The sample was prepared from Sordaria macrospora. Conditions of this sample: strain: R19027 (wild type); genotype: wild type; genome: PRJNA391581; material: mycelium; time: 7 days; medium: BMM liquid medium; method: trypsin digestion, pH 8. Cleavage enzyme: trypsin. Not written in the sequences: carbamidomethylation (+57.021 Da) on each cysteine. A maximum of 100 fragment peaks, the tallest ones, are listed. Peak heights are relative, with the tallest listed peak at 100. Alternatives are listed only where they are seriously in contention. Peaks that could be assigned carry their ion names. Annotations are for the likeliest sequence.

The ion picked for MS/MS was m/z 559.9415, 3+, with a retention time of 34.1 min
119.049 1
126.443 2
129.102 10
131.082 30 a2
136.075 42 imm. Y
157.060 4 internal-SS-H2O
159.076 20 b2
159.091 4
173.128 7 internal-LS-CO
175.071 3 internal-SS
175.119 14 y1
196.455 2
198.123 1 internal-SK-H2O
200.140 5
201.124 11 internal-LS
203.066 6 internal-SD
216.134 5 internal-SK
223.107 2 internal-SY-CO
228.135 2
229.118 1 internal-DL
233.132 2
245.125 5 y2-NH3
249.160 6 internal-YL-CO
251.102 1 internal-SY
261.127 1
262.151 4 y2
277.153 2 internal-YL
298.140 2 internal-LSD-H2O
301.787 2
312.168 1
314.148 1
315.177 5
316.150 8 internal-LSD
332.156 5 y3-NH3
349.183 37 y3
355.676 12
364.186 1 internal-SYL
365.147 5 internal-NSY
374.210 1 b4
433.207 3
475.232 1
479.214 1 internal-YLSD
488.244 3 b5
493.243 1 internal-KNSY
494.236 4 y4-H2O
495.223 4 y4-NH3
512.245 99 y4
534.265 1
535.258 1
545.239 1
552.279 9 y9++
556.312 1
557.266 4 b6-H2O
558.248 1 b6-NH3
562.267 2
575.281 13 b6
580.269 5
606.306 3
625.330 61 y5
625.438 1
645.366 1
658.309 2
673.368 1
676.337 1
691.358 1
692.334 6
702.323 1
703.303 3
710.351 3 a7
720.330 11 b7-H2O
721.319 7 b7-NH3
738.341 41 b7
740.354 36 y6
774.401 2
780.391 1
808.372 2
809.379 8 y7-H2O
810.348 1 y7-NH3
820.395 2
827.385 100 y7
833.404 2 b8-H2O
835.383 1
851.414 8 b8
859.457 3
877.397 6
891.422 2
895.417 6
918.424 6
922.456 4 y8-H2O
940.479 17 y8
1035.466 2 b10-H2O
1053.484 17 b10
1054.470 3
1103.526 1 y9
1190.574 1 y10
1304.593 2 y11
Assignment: SASKNSYLSDLYSSR (high, 99%)
Mods: none
Chemical formula: C71H112N20O27
Error: +1.2 ppm
Species: Sordaria macrospora
Order not shown by the fragments: S1-A2, S3-K4